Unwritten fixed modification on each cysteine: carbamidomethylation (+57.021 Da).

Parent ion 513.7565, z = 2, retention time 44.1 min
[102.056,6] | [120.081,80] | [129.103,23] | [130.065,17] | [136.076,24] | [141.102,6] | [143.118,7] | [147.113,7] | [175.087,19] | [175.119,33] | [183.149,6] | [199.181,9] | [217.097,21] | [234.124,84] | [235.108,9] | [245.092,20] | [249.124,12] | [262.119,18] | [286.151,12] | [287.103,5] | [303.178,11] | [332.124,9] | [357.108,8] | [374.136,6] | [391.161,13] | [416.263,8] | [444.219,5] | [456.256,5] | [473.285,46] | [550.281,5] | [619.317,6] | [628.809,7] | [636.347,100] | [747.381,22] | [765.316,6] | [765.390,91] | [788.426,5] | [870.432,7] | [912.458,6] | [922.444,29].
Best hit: NFEYGIQR (prob. 90%)
Formula: C46H67N13O14 | Theoretical neutral mass: 1025.4930 Da | Precursor mass error: +5.3 ppm | Explained intensity: 72% | Precursor neutral mass: 1025.498 Da | Order not fixed by the main ion series: none
Peak identities: 102.056 [imm(E)] | 120.081 [imm(F)] | 136.076 [imm(Y)] | 175.119 [y(1)] | 234.124 [a(2)] | 245.092 [b(2)-17] | 262.119 [b(2)] | 286.151 [y(2)-17] | 303.178 [y(2)] | 374.136 [b(3)-17] | 391.161 [b(3)] | 416.263 [y(3)] | 456.256 [y(4)-17] | 473.285 [y(4)] | 619.317 [y(5)-17] | 636.347 [y(5)] | 747.381 [y(6)-18] | 765.390 [y(6)] | 912.458 [y(7)]

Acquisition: Experimental condition: organism: Arabidopsis thaliana; strain: Col-0; material: purified chloroplasts from rosette leaves; time: about 9 weeks after sowing; medium: potting mix, short day (10 h light); extract: PreOmics iST lysis, S-trap tryptic digest. Digested with trypsin. How were the spectra acquired? On Q Exactive HF, using HCD.